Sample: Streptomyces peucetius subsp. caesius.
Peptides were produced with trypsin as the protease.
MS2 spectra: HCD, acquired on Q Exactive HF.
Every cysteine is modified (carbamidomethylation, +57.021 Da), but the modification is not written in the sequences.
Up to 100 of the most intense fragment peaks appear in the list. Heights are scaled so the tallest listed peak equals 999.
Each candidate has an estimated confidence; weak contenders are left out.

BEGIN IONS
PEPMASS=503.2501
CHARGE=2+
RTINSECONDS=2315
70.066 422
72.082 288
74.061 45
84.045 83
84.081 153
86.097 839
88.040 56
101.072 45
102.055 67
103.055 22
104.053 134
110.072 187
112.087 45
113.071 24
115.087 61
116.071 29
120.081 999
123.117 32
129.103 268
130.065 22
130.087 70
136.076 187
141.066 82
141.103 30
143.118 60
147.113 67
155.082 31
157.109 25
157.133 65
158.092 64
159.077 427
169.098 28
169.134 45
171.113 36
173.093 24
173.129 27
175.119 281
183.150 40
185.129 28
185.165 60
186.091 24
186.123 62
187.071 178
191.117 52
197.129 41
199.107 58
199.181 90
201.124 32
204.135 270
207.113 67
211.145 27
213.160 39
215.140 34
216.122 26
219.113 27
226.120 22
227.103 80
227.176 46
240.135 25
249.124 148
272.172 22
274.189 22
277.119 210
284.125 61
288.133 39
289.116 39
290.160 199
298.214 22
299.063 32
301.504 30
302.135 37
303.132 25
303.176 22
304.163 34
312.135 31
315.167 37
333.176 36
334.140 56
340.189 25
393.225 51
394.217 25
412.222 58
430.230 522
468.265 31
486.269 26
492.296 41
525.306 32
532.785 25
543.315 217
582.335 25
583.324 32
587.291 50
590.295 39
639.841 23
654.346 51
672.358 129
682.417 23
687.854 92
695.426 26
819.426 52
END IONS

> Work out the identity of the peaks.
immonium P: 70.066
immonium E-H2O: 84.045
immonium K-NH3: 84.081
immonium L/I: 86.097
a1: 88.040
immonium E: 102.055
immonium F: 120.081
y1-H2O: 129.103
y1-NH3: 130.087
y1: 147.113
a2: 159.077
LP-CO internal: 183.150
y2-H2O: 186.123
b2: 187.071
AF-CO internal: 191.117
PE-CO internal: 199.107
y2: 204.135
LP internal: 211.145
AF internal: 219.113
PE internal: 227.103
FE-CO internal: 249.124
FE internal: 277.119
PEG internal: 284.125
y3-H2O: 315.167
y3: 333.176
b3: 334.140
ELP internal: 340.189
y4-H2O: 412.222
y4: 430.230
y5-H2O: 525.306
y5: 543.315
y6-H2O: 654.346
y6: 672.358
y7: 819.426

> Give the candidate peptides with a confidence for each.
DAFELPEGK (prob. 0.99)

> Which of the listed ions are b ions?
b2 and b3.

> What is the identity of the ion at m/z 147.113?
Identity of m/z 147.113: y1 - the last residue (K), charge 1+.

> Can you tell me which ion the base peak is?
At m/z 120.081 the ion is immonium F, which denotes the immonium ion of phenylalanine.

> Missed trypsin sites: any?
No, none.